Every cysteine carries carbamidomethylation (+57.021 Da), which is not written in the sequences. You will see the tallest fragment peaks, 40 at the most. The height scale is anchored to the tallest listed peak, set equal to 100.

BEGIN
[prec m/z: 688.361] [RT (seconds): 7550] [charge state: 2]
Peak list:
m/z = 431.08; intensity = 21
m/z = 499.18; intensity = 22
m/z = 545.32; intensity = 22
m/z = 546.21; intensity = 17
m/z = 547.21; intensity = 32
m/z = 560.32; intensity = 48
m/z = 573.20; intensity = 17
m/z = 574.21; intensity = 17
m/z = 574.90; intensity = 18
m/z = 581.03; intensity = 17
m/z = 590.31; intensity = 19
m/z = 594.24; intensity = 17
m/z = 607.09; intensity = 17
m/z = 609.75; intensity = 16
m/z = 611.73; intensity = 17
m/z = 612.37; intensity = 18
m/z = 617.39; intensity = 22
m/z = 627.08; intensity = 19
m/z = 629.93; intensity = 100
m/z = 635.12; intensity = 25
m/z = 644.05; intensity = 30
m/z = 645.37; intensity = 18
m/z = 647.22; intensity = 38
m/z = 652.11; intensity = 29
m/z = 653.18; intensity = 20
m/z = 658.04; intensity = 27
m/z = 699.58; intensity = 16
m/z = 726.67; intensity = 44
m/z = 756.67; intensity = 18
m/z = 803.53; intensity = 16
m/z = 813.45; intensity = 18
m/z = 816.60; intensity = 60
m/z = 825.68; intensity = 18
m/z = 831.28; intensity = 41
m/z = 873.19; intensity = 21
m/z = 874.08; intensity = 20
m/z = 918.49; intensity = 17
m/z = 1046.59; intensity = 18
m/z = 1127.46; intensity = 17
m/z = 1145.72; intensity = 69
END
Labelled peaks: 545.32: y5, 816.60: y8, 431.08: b4, 560.32: b5, 647.22: b6, 831.28: b8, 918.49: b9, 1046.59: b10, 1145.72: b11, 813.45: b8-H2O, 1127.46: b11-H2O
Ranking: {"DMIAESLASQVLV": 0.99}
Explained intensity: 35%; Backbone bonds with an ion: 7 of 12; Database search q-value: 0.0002; Protein: Pumilio homology domain family member 6 (puf6, Q9UU76); Precursor neutral mass: 1374.707 Da; Order taken from the database: D1-A4, L7-A8, L12-V13

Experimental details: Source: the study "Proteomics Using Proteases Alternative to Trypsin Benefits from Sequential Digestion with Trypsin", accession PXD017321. Sample organism: Schizosaccharomyces pombe OY26. Recorded for this sample: strain: oy26; material: whole cell lysate; extract: in-gel digest with AspN. The protein sample was treated with Asp-N for digestion. Fragment spectra were generated by CID and measured on LTQ Orbitrap Elite. Low-resolution MS/MS; allow 0.5 m/z on fragment masses.